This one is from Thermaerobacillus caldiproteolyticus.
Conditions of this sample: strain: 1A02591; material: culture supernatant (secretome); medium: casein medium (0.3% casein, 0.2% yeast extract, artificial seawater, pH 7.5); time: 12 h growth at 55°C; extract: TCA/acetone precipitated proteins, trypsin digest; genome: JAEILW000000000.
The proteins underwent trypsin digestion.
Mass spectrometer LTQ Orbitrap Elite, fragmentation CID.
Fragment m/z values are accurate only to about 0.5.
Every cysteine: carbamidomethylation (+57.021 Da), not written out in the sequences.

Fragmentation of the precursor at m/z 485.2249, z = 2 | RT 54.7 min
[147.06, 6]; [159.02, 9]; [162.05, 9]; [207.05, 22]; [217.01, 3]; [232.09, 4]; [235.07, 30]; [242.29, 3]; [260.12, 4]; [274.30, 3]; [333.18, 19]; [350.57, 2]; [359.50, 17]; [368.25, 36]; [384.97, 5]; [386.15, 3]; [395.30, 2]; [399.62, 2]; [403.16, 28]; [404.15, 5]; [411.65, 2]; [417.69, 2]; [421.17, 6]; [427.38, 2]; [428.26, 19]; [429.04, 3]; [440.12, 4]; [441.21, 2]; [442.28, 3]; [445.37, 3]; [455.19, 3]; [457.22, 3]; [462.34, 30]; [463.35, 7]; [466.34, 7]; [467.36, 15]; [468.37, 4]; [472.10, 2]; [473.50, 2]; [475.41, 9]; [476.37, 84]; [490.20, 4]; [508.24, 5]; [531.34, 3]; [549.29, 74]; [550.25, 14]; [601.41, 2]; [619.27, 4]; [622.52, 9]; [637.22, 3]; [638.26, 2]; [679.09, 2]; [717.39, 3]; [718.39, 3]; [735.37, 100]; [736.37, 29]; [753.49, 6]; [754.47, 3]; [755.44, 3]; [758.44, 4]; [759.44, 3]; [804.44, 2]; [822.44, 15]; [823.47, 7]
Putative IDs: {"FSWSETGR": "high"}
Mods: none | Error: +0.1 ppm | Explained intensity: 75% | Protein's organism: Thermaerobacillus caldiproteolyticus | Neutral mass: 968.435 Da
Peak identities: y_2 (232.09); y_3 (333.18); y_4 (462.34); y_5 (549.29); y_6 (735.37); y_6(2+) (368.25); y_7 (822.44); b_2 (235.07); b_3 (421.17); b_4 (508.24); b_5 (637.22); y_5-18 (531.34); y_6-18 (717.39); y_7-18 (804.44); b_3-18 (403.16); b_4-18 (490.20); b_5-18 (619.27); a_2 (207.05); precursor-18(2+) (476.37); Imm-W (159.02); b_3-18 M+1 (404.15); y_4 M+1 (463.35); y_5 M+1 (550.25); y_6 M+1 (736.37); y_7 M+1 (823.47)